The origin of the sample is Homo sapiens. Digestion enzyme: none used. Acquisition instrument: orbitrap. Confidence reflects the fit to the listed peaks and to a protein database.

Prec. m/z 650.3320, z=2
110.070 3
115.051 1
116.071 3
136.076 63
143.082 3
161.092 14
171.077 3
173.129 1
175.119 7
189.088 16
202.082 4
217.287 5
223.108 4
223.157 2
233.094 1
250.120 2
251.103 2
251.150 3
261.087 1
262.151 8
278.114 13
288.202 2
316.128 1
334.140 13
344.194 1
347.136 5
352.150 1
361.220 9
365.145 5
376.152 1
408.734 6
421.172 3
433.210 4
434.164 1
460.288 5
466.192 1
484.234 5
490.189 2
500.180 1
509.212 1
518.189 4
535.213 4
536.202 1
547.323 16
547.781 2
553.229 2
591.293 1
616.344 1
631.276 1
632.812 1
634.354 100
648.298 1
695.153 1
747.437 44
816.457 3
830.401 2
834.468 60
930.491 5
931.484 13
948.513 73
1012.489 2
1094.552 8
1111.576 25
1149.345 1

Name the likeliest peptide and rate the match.
TSYNSISSVVSR [99%]

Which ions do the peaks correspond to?
m/z 175.119: y(1)
m/z 262.151: y(2)
m/z 361.220: y(3)
m/z 460.288: y(4)
m/z 547.323: y(5)
m/z 634.354: y(6)
m/z 747.437: y(7)
m/z 834.468: y(8)
m/z 948.513: y(9)
m/z 1111.576: y(10)
m/z 189.088: b(2)
m/z 352.150: b(3)
m/z 466.192: b(4)
m/z 553.229: b(5)
m/z 344.194: y(3)-NH3
m/z 616.344: y(6)-H2O
m/z 816.457: y(8)-H2O
m/z 408.734: y(8)-H2O²⁺
m/z 931.484: y(9)-NH3
m/z 1094.552: y(10)-NH3
m/z 547.781: y(10)-NH3²⁺
m/z 591.293: y(11)-NH3²⁺
m/z 171.077: b(2)-H2O
m/z 334.140: b(3)-H2O
m/z 535.213: b(5)-H2O
m/z 536.202: b(5)-NH3
m/z 648.298: b(6)-H2O
m/z 161.092: a(2)
m/z 202.082: NS internal
m/z 223.108: SY-CO internal
m/z 233.094: SY-H2O internal
m/z 250.120: YN-CO internal
m/z 251.103: SY internal
m/z 278.114: YN internal
m/z 347.136: SYN-H2O internal
m/z 365.145: SYN internal
m/z 136.076: imm Y

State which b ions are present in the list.
b2, b3, b4 and b5.